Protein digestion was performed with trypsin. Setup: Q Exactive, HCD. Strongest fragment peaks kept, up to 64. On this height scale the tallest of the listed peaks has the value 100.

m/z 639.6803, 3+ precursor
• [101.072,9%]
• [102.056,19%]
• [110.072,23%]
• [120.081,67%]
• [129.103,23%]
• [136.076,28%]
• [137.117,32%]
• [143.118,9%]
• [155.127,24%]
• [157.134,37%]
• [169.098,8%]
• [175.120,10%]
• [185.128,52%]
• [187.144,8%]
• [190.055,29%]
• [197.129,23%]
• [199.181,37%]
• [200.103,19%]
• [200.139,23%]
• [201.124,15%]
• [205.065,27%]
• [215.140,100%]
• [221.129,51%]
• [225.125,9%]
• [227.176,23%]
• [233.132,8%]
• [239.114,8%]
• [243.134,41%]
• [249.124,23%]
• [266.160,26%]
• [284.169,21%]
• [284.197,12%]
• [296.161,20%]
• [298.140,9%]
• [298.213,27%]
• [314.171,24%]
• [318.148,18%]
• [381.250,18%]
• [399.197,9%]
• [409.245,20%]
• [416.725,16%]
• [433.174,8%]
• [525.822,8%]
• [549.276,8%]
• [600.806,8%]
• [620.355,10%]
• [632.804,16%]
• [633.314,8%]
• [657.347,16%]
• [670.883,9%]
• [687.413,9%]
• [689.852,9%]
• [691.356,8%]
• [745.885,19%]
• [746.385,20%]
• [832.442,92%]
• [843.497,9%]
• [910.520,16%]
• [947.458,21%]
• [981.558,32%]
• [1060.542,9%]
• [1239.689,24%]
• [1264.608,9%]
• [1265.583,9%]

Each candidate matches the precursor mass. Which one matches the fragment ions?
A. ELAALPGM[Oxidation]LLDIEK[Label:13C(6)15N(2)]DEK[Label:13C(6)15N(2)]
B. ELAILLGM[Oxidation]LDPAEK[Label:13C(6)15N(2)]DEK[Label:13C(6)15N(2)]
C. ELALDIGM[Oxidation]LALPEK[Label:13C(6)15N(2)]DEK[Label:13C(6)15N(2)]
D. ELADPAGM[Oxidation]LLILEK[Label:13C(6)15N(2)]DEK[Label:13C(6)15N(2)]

Answer: B

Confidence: almost certain, 99%
Annotation:
mz,ion
102.056,a1
137.117,y1-H2O
155.127,y1
200.103,y3++
215.140,a2
225.125,b2-H2O
243.134,b2
266.160,y2-H2O
284.169,y2
284.197,internal-LLG
296.161,b3-H2O
298.140,internal-PAE
298.213,internal-LAI
314.171,b3
318.148,internal-LGM[Oxidation]
399.197,y3
409.245,b4-H2O
416.725,y7++
433.174,internal-GM[Oxidation]LD
549.276,internal-PAEK[Label:13C(6)15N(2)]D
600.806,y11-CH4SO++
632.804,y11++
745.885,y13++
746.385,y13++ isotope
832.442,y7
947.458,y8
1060.542,y9
1264.608,y11